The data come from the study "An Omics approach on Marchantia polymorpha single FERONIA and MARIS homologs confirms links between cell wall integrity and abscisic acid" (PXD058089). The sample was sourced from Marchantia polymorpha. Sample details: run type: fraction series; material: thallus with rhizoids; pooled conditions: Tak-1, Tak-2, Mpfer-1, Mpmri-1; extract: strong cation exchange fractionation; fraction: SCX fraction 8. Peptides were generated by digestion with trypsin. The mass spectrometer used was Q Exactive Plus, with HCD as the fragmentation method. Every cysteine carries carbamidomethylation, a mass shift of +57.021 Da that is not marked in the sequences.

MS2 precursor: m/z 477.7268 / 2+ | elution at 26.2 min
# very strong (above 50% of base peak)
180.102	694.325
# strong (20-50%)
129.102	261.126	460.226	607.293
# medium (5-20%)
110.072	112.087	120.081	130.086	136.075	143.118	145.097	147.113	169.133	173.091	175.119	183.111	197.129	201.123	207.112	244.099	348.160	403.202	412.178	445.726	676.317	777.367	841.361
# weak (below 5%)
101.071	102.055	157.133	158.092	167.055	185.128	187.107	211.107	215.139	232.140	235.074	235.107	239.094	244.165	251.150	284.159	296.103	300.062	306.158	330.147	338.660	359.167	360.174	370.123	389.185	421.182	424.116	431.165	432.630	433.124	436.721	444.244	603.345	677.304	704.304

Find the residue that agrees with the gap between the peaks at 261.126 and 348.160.
The interval measures 87.034 and matches serine (S), residue mass 87.032.

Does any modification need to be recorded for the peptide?
Yes, it carries oxidation on M2.

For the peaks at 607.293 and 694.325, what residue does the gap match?
The residue matching the gap of 87.032 is serine (S), residue mass 87.032.

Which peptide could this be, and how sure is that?
LM[+15.9949]SFGGNGR
Estimated probability: 0.99

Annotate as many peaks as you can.
112.087 (R-NH3 immonium), 120.081 (F immonium), 158.092 (y1-NH3), 175.119 (y1), 197.129 (b2-CH4SO), 207.112 (internal SF-CO), 232.140 (y2), 235.074 (internal M[+15.9949]S), 235.107 (internal SF), 261.126 (b2), 284.159 (b3-CH4SO), 330.147 (b3-H2O), 338.660 (y7-H2O++), 348.160 (b3), 389.185 (y8-CH4SO++), 403.202 (y4), 412.178 (y8-H2O++), 421.182 (y8++), 445.726 (parent-CH4SO++), 460.226 (y5), 607.293 (y6), 676.317 (y7-H2O), 677.304 (y7-NH3), 694.325 (y7), 777.367 (y8-CH4SO), 841.361 (y8)